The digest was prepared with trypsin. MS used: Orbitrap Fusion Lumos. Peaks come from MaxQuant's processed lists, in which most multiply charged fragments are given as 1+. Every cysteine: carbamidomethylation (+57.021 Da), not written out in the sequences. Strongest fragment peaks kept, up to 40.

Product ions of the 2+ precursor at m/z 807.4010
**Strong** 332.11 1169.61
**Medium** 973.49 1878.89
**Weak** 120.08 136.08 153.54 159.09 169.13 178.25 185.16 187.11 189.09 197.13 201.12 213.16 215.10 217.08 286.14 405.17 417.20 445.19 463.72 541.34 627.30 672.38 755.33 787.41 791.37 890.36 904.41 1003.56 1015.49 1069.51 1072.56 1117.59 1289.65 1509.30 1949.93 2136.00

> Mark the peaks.
y5+ 672.38 | y6+ 787.41 | y7+ 973.49 | y8+ 1072.56 | y9+ 1169.61 | b2+ 217.08 | b3+ 332.11 | b4+ 445.19 | a2+ 189.09 | a4+ 417.20 | PV-CO internal 169.13 | PV internal 197.13 | PVWDQE internal 755.33 | imm F 120.08 | imm W 159.09

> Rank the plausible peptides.
TDDIPVWDQEFLK(+8)
Assignment confidence: 99%